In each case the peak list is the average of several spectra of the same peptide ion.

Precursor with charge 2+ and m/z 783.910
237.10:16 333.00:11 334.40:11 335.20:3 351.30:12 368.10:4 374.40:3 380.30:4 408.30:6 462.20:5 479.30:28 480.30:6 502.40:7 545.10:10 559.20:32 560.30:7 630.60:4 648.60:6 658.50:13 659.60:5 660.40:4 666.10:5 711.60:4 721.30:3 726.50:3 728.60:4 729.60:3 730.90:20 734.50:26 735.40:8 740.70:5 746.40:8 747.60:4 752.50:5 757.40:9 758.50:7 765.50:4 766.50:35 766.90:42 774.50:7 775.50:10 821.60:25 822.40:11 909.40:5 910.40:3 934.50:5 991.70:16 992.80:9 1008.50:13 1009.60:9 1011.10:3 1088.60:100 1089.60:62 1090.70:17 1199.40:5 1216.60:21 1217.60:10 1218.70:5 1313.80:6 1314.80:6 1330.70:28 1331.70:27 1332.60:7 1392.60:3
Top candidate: VHNQPGLYVGQQAR
Estimated confidence: 99%
Alternative assignments: none close
Modifications: none; Molecular formula: C68H107N23O20; Explained intensity: 71%; Bonds covered: 12 of 13; Protein: Outer membrane protein Slp (slp, P37194); Residues the ladder does not order: Q12-A13
Ions assigned:
237.10 16 b2
333.00 11 b3-H2O
334.40 11 b3-NH3
335.20 3 ?
351.30 12 b3
368.10 4 ?
374.40 3 y3
380.30 4 ?
408.30 6 ?
462.20 5 b4-NH3
479.30 28 b4
480.30 6 b4 isotope
502.40 7 y4
545.10 10 y10^2+
559.20 32 y5
560.30 7 y5 isotope
630.60 4 ?
648.60 6 ?
658.50 13 y6
659.60 5 y6 isotope
660.40 4 ?
666.10 5 y12^2+
711.60 4 ?
721.30 3 ?
726.50 3 ?
728.60 4 ?
729.60 3 ?
730.90 20 ?
734.50 26 y13^2+
735.40 8 ?
740.70 5 ?
746.40 8 b7
747.60 4 b7 isotope
752.50 5 ?
757.40 9 ?
758.50 7 ?
765.50 4 ?
766.50 35 ?
766.90 42 ?
774.50 7 ?
775.50 10 ?
821.60 25 y7
822.40 11 y7 isotope
909.40 5 b8
910.40 3 b8 isotope
934.50 5 y8
991.70 16 y9
992.80 9 y9 isotope
1008.50 13 b9
1009.60 9 b9 isotope
1011.10 3 ?
1088.60 100 y10
1089.60 62 y10 isotope
1090.70 17 ?
1199.40 5 ?
1216.60 21 y11
1217.60 10 y11 isotope
1218.70 5 ?
1313.80 6 y12-NH3
1314.80 6 y12-NH3 isotope
1330.70 28 y12
1331.70 27 y12 isotope
1332.60 7 ?
1392.60 3 b13

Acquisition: Sample from Escherichia coli. Fragmentation = CID. Fragment masses are of low resolution, good to about 0.5 m/z.